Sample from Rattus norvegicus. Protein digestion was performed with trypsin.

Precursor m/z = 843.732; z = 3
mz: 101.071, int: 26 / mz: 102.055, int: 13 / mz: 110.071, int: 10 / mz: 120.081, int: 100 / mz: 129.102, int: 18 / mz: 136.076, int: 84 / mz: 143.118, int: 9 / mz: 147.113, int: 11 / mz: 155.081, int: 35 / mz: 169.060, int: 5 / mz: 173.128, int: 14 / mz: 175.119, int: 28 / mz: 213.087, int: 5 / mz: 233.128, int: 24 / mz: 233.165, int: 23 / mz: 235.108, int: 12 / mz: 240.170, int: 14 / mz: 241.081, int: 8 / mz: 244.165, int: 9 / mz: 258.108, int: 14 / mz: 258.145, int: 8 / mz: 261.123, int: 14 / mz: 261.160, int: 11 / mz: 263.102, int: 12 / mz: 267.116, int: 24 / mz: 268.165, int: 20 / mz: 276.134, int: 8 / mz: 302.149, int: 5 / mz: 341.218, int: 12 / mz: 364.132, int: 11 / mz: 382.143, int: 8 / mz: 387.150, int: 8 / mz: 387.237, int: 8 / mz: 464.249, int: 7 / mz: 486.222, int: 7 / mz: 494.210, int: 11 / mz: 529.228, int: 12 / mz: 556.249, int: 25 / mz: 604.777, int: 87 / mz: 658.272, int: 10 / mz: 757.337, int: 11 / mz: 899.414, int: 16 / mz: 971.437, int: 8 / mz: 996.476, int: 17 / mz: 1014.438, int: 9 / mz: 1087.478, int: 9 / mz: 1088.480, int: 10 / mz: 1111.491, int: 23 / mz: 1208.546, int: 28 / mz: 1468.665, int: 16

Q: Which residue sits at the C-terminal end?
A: Arginine (R).

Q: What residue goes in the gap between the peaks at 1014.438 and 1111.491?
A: The gap is 97.053, which matches proline (P), residue mass 97.053.

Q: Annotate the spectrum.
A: 101.071 (imm(Q)); 102.055 (imm(E)); 110.071 (imm(H)); 120.081 (imm(F)); 136.076 (imm(Y)); 155.081 (internal PG); 175.119 (y1); 213.087 (internal PD); 233.128 (internal PY-CO); 233.165 (a2); 258.108 (internal QE); 261.123 (internal PY); 261.160 (b2); 268.165 (internal PGI); 276.134 (internal FQ); 302.149 (internal FPG); 387.150 (internal QEE); 529.228 (y3); 556.249 (y9^2); 604.777 (y10^2); 658.272 (y4); 757.337 (y5); 899.414 (y7); 1014.438 (y8); 1111.491 (y9); 1208.546 (y10); 1468.665 (y12)

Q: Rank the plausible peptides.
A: LFQEEFPGIPYPPDAAVEC[Carbamidomethyl]H[Carbamidomethyl]R - 90%

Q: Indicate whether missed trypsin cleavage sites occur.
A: It has none.